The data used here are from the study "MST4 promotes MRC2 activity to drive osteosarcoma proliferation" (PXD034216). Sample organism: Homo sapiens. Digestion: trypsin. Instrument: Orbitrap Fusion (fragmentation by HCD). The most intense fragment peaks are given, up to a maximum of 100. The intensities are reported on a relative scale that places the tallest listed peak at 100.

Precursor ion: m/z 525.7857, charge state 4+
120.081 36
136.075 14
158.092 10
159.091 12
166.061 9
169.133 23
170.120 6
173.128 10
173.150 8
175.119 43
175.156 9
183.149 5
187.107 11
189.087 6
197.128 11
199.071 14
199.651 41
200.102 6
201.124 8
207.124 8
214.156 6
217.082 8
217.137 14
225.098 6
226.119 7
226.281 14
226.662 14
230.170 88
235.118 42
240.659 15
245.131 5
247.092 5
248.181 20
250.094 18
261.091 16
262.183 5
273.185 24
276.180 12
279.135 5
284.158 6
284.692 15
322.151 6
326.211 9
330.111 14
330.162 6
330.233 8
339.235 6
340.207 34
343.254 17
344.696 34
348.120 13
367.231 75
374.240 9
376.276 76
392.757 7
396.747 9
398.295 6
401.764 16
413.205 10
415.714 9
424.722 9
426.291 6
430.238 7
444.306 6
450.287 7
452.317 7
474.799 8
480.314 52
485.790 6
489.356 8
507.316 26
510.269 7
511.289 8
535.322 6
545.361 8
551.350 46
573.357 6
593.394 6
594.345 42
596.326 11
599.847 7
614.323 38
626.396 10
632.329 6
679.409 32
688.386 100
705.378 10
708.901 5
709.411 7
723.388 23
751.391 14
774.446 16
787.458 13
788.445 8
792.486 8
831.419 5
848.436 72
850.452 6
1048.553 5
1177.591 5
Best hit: [+229.1629]-HLAQLMESIPHSPGPTR
Reliability: near certain, 99%
Monoisotopic mass: 2099.1149 Da; Error: -0.6 ppm; Share of listed intensity explained: 38%; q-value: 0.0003; Source protein: Glutaminyl-peptide cyclotransferase-like protein (QPCTL, Q9NXS2); Protein's organism: Homo sapiens; Precursor neutral mass: 2099.114 Da
Assigned peaks: 175.119 y1 | 430.238 y4 | 614.323 y6 | 751.391 y7 | 848.436 y8 | 424.722 y8^2 | 1048.553 y10 | 1177.591 y11 | 367.231 b1 | 480.314 b2 | 240.659 b2^2 | 551.350 b3 | 276.180 b3^2 | 679.409 b4 | 340.207 b4^2 | 792.486 b5 | 396.747 b5^2 | 158.092 y1-NH3 | 510.269 y5-NH3 | 831.419 y8-NH3 | 415.714 y8-H2O^2 | 339.235 a1 | 452.317 a2 | 322.151 PHS internal | 330.111 MES-H2O internal | 348.120 MES internal | 230.170 intact tag